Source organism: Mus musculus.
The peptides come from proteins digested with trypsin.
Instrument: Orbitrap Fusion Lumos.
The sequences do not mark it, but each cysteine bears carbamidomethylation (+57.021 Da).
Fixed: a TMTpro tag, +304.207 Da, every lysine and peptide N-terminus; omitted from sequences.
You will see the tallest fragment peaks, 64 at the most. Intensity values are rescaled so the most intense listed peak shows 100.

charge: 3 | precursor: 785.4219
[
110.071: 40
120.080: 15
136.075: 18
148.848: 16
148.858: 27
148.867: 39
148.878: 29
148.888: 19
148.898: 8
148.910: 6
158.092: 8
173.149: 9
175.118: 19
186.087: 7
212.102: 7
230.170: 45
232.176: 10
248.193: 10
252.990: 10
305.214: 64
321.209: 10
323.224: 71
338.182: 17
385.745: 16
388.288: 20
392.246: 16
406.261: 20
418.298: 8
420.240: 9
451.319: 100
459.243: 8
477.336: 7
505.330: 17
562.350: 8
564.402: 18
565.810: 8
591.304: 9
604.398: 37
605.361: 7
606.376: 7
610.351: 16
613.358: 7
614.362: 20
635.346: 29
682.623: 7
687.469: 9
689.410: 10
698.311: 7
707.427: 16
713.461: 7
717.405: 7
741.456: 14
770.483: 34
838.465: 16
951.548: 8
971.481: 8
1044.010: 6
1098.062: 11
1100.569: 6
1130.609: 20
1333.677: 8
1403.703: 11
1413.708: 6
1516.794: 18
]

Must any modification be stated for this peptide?
Negative.

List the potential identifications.
TLSTMIASDTSGDYRK, 99%

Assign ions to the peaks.
mz,ion
136.075,imm Y
305.214,whole tag
385.745,y3²⁺
406.261,b1
451.319,y1
565.810,y7²⁺
606.376,b3
689.410,b4-H2O
707.427,b4
770.483,y3
838.465,b5
951.548,b6
1130.609,y7
1403.703,y10
1516.794,y11

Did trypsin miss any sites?
Number missed: 1, directly after R15.

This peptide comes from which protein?
Annexin A7 (Anxa7, Q07076), residues 440 to 455.